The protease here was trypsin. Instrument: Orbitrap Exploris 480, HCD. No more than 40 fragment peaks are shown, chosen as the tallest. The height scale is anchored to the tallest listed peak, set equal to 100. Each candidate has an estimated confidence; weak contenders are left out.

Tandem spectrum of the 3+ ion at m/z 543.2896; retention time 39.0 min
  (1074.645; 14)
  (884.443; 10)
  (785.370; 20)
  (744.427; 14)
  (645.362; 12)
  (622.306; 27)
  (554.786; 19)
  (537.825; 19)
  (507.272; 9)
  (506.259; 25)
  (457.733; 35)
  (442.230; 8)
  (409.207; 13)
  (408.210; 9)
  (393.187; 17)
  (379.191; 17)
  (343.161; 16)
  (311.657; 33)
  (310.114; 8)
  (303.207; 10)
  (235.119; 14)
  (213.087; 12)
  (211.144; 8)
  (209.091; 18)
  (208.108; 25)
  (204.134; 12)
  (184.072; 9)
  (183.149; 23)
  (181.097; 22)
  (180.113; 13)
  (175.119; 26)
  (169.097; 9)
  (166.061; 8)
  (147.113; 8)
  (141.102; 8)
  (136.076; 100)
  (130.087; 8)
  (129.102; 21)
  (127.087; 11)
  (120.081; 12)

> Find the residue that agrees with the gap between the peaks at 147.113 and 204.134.
gap=57.021; residue=glycine (G); residue mass=57.021

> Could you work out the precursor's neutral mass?
1626.847 Da, which is the difference m/z − 1.00728 multiplied by 3.

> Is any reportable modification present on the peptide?
No, nothing to report.

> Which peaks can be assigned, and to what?
y1 at 147.113 | y2 at 204.134 | y3 at 303.207 | y6 at 645.362 | y7 at 744.427 | b4 at 408.210 | b6 at 622.306 | b6++ at 311.657 | b7 at 785.370 | b7++ at 393.187 | b8 at 884.443 | y1-H2O at 129.102 | y1-NH3 at 130.087 | internal VDQ at 343.161 | internal VVDQ at 442.230 | imm. Y at 136.076

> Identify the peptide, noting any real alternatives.
1. GGRHVDYVVDQVVGK: 0.99

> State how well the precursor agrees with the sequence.
The expected m/z is 543.2899, making the error -0.5 ppm.

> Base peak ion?
Assignment for m/z 136.076: imm. Y, i.e. the immonium ion of tyrosine.